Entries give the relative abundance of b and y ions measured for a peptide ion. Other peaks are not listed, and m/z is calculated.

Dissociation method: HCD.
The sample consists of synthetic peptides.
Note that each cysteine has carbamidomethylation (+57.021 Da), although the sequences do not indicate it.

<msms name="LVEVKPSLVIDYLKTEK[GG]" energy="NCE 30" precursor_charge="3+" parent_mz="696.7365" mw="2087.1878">
<mz_array>213.160 261.156 310.174 342.202 390.198 433.771 441.271 448.248 483.305 491.246 562.303 569.366 597.361 611.838 619.341 732.425 735.434 753.451 760.422 824.469 866.535 874.004 895.488 914.527 938.525 965.603 988.059 1010.515 1123.599 1193.714 1222.668</mz_array>
<intensity_array>0.920 0.520 0.050 0.470 0.090 0.060 0.260 0.110 0.070 0.320 0.140 0.100 0.180 0.030 0.650 0.640 0.160 0.320 0.150 0.190 0.860 0.070 0.550 0.080 0.350 0.910 0.200 1.000 0.440 0.210 0.040</intensity_array>
<annotation>"b2" "y1" "y4²⁺" "b3" "y2" "b8²⁺" "b4" "y6²⁺" "b9²⁺" "y3" "y8²⁺" "b5" "b11²⁺" "y9²⁺" "y4" "y5" "b13²⁺" "b7" "y12²⁺" "y13²⁺" "b8" "y14²⁺" "y6" "b16²⁺" "y15²⁺" "b9" "y16²⁺" "y7" "y8" "b11" "y9"</annotation>
</msms>

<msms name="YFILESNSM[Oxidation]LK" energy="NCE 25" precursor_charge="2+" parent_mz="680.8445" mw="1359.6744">
<mz_array>147.113 260.197 311.139 407.232 424.223 469.237 494.264 525.779 537.307 599.313 608.307 666.350 695.339 824.382 937.466 1050.550 1197.618</mz_array>
<intensity_array>0.020 0.020 1.000 0.020 0.380 0.020 0.040 0.100 0.060 0.020 0.060 0.030 0.280 0.450 0.550 0.370 0.030</intensity_array>
<annotation>"y1" "y2" "b2" "y3" "b3" "y8²⁺" "y4" "y9²⁺" "b4" "y10²⁺" "y5" "b5" "y6" "y7" "y8" "y9" "y10"</annotation>
</msms>

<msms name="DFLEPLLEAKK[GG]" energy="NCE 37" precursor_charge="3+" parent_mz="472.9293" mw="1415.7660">
<mz_array>261.156 263.103 351.711 376.187 389.251 456.779 460.288 505.229 589.330 602.282 702.414 715.366 815.499 912.551</mz_array>
<intensity_array>0.540 1.000 0.020 0.210 0.630 0.240 0.750 0.070 0.580 0.030 0.820 0.010 0.300 0.170</intensity_array>
<annotation>"y1" "b2" "y5²⁺" "b3" "y2" "y7²⁺" "y3" "b4" "y4" "b5" "y5" "b6" "y6" "y7"</annotation>
</msms>

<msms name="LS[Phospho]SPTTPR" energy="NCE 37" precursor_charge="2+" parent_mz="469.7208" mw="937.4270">
<mz_array>175.119 272.172 281.090 286.164 373.219 474.267 571.320 658.352</mz_array>
<intensity_array>0.340 0.370 0.050 0.610 0.270 0.500 1.000 0.360</intensity_array>
<annotation>"y1" "y2" "b2" "y5²⁺" "y3" "y4" "y5" "y6"</annotation>
</msms>

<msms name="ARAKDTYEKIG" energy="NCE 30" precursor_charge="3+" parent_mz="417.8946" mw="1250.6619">
<mz_array>189.123 214.142 228.146 271.656 299.183 317.218 322.180 427.278 446.261 468.233 532.280 542.305 609.324 643.352 806.416 935.458</mz_array>
<intensity_array>0.326 0.122 0.163 0.837 0.184 0.306 0.265 0.388 0.428 0.184 1.000 0.510 0.347 0.184 0.184 0.531</intensity_array>
<annotation>"y2" "b4²⁺" "b2" "b5²⁺" "b3" "y3" "b6²⁺" "b4" "y4" "b8²⁺" "b9²⁺" "b5" "y5" "b6" "b7" "b8"</annotation>
</msms>

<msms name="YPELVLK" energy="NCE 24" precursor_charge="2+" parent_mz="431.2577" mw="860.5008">
<mz_array>147.113 260.197 261.123 349.726 359.265 390.166 472.349 503.250 601.392 602.318 698.445 715.403</mz_array>
<intensity_array>0.130 0.070 0.060 1.000 0.030 0.020 0.070 0.010 0.260 0.040 0.840 0.020</intensity_array>
<annotation>"y1" "y2" "b2" "y6²⁺" "y3" "b3" "y4" "b4" "y5" "b5" "y6" "b6"</annotation>
</msms>

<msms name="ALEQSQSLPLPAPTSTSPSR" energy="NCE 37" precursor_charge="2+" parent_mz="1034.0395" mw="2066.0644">
<mz_array>175.119 185.128 314.171 359.204 442.230 446.236 529.262 547.283 634.315 657.320 735.363 744.352 832.416 903.453 1000.506 1113.590 1210.643 1323.727 1410.759 1538.817 1625.849</mz_array>
<intensity_array>0.040 0.140 0.070 0.090 0.040 0.070 0.050 0.040 0.040 0.010 0.010 0.010 0.210 0.030 0.480 0.040 1.000 0.080 0.100 0.020 0.030</intensity_array>
<annotation>"y1" "b2" "b3" "y3" "b4" "y4" "b5" "y5" "y6" "b6" "y7" "b7" "y8" "y9" "y10" "y11" "y12" "y13" "y14" "y15" "y16"</annotation>
</msms>

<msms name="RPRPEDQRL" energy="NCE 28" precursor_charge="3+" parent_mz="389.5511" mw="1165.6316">
<mz_array>132.102 205.635 254.161 288.203 318.682 376.196 379.196 416.262 440.225 457.246 505.773 531.289 660.331 757.384</mz_array>
<intensity_array>0.020 0.090 0.090 0.020 0.060 1.000 0.060 0.610 0.090 0.020 0.350 0.110 0.030 0.120</intensity_array>
<annotation>"y1" "b3²⁺" "b2" "y2" "b5²⁺" "b6²⁺" "y6²⁺" "y3" "b7²⁺" "y7²⁺" "y8²⁺" "y4" "y5" "y6"</annotation>
</msms>

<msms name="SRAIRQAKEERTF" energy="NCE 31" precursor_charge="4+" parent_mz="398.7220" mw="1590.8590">
<mz_array>166.086 244.140 267.134 292.685 304.523 315.178 347.537 356.714 392.233 405.211 423.235 428.262 442.585 450.249 456.280 476.267 520.802 552.278 681.320</mz_array>
<intensity_array>0.200 0.080 0.080 0.280 0.040 0.120 0.320 0.640 1.000 0.160 0.320 0.080 0.160 0.120 0.880 0.080 0.080 0.640 0.560</intensity_array>
<annotation>"y1" "b2" "y2" "b5²⁺" "b8³⁺" "b3" "b9³⁺" "b6²⁺" "b7²⁺" "y6²⁺" "y3" "b4" "b11³⁺" "y11³⁺" "b8²⁺" "b12³⁺" "b9²⁺" "y4" "y5"</annotation>
</msms>

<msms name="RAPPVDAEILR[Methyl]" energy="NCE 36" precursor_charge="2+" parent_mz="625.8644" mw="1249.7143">
<mz_array>189.135 228.146 302.219 318.677 354.195 415.303 418.717 463.769 475.259 512.295 521.319 615.382 636.346 707.383 730.409 829.478 836.426 926.531 949.510 1023.583 1062.594 1094.620</mz_array>
<intensity_array>1.000 0.420 0.080 0.070 0.070 0.290 0.070 0.190 0.020 0.540 0.080 0.880 0.830 0.120 0.130 0.080 0.920 0.310 0.460 0.990 0.320 0.350</intensity_array>
<annotation>"y1" "b2" "y2" "b6²⁺" "b7²⁺" "y3" "b8²⁺" "y8²⁺" "b9²⁺" "y9²⁺" "b5" "y5" "b6" "b7" "y6" "y7" "b8" "y8" "b9" "y9" "b10" "y10"</annotation>
</msms>

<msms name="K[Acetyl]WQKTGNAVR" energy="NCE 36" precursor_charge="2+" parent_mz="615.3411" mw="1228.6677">
<mz_array>175.119 274.187 345.224 357.192 373.219 485.251 516.289 530.288 617.337 745.432 873.490 1059.569</mz_array>
<intensity_array>0.370 0.050 0.040 0.310 0.040 0.140 0.240 0.050 0.730 0.800 1.000 0.300</intensity_array>
<annotation>"y1" "y2" "y3" "b2" "y7²⁺" "b3" "y5" "y9²⁺" "y6" "y7" "y8" "y9"</annotation>
</msms>

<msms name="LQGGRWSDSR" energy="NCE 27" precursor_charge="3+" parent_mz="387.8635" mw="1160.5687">
<mz_array>175.119 242.150 262.151 432.210 460.720 464.210 524.750 650.289</mz_array>
<intensity_array>0.040 0.060 0.920 0.020 1.000 0.040 0.670 0.050</intensity_array>
<annotation>"y1" "b2" "y2" "y7²⁺" "y8²⁺" "y4" "y9²⁺" "y5"</annotation>
</msms>